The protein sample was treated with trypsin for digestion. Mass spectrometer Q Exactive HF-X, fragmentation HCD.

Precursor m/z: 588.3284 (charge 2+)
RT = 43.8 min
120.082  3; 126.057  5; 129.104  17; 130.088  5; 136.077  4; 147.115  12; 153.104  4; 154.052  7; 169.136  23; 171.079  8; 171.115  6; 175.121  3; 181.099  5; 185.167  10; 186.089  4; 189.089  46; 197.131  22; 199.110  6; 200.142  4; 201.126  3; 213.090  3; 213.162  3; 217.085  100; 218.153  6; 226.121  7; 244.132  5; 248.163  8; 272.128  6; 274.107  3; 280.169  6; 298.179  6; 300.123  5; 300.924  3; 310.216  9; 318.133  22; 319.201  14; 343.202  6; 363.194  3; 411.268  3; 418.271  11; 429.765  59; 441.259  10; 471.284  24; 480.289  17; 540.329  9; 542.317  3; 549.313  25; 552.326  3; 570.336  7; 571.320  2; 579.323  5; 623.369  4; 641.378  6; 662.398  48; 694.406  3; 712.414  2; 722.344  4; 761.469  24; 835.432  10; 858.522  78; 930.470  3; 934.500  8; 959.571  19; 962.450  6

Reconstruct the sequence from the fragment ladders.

Precursor: m/z 588.3284; charge: 2+; neutral mass: 1174.642 Da.

y ions in order from the C-terminus, measured from water plus a proton (19.018):
y1 147.115: +128.097 = K
y2 218.153: +71.038 = A
y3 319.201: +101.048 = T
y4 418.271: +99.070 = V
y5 549.313: +131.042 = M
y6 662.398: +113.085 = L/I
y7 761.469: +99.071 = V
y8 858.522: +97.053 = P
y9 959.571: +101.049 = T
The gap from the last y ion to the whole peptide (MH+) is 216.08, which corresponds to a gap (could be C + L/I, or D + T, or E + S, in either order)

From the N-terminus, the b series, with one proton (1.007) as its origin:
b2 217.085: +216.078 = a gap (could be C + L/I, or D + T, or E + S, in either order)
b3 318.133: +101.048 = T

Combined: <gap 216.078>TPVLMVTAK. These steps give only the mass of each gap. Read L as L or I.

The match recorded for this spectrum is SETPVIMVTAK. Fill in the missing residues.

- SE: calculated 216.075, observed 216.078
The peptide's calculated mass is 1174.627 Da.

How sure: very high
What each peak is:
ion	m/z
y(1)-18	129.104
y(1)-17	130.088
y(1)	147.115
internal PV-28	169.136
internal TP-28	171.115
internal TP-18	181.099
internal VI-28	185.167
a(2)	189.089
internal PV	197.131
internal TP	199.110
y(2)-18	200.142
y(2)-17	201.126
internal VI	213.162
b(2)	217.085
y(2)	218.153
internal TPV-18	280.169
internal TPV	298.179
b(3)-18	300.123
internal PVI	310.216
b(3)	318.133
y(3)	319.201
internal TPVI	411.268
y(4)	418.271
y(8)^2	429.765
internal PVIM	441.259
y(9)-18^2	471.284
y(9)^2	480.289
internal PVIMV	540.329
y(5)	549.313
precursor-18^2	579.323
internal PVIMVT	641.378
y(6)	662.398
y(7)	761.469
y(8)	858.522
y(9)	959.571